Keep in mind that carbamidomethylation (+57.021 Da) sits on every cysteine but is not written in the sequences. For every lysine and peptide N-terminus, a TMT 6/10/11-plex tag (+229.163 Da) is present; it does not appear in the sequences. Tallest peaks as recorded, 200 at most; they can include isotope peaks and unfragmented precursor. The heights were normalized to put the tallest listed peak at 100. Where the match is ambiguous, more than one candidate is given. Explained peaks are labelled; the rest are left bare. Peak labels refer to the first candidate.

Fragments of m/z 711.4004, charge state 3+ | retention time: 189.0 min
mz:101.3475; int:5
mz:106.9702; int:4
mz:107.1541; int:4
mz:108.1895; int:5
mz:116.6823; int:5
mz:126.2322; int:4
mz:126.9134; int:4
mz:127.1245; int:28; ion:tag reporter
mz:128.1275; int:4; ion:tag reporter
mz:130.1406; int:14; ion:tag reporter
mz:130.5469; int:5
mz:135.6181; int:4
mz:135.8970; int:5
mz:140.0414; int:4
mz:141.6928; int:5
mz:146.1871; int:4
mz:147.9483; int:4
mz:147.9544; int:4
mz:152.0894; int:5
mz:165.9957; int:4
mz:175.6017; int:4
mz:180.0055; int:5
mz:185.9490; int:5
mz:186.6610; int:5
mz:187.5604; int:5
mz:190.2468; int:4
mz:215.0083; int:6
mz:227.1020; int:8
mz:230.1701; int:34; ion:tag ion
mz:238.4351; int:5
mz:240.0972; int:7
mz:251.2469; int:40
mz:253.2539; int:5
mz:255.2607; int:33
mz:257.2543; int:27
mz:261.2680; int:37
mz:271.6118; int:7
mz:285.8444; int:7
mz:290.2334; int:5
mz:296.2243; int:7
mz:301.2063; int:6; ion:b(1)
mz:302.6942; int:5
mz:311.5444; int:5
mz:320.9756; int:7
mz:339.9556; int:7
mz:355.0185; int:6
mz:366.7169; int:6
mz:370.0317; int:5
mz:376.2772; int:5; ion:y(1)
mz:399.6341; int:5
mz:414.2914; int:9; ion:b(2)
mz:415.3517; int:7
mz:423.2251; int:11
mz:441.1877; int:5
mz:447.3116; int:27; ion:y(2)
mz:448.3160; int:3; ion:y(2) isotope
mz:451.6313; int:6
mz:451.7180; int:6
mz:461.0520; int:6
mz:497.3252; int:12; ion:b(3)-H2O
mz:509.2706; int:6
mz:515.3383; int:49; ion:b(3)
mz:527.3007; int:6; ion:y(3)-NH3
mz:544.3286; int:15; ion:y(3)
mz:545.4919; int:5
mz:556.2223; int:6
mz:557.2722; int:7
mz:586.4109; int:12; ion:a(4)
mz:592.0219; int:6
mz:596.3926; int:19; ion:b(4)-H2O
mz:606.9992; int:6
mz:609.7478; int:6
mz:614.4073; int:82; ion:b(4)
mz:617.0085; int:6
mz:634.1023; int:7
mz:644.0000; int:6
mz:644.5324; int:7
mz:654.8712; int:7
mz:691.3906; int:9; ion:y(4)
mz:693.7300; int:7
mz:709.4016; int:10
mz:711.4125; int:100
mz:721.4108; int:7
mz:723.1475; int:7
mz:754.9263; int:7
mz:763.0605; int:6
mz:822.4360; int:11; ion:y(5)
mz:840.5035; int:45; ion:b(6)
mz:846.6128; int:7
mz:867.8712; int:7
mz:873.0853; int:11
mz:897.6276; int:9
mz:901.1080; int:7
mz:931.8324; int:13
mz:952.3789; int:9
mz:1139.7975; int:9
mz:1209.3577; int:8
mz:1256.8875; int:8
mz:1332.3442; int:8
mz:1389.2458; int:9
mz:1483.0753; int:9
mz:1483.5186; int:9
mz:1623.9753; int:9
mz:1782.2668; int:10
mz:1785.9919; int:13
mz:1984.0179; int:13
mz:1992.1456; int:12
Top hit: ALTVPELTQQMFD[-18.0106]AK
ID confidence: 90%
Other possibilities: none in contention
Modified residues: dehydration on D13
Formula: C91[13C]8H160N20[15N]2O27S
Calculated monoisotopic mass: 2131.1753 Da
Error: +1.9 ppm
Explained intensity: 33%
Cleavages seen: 10 of 14
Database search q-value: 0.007
Observed mass: 2131.179 Da

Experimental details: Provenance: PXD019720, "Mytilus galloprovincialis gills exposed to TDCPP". The sample derives from Mytilus galloprovincialis. Digestion protease: trypsin. Instrument used: LTQ Orbitrap Elite.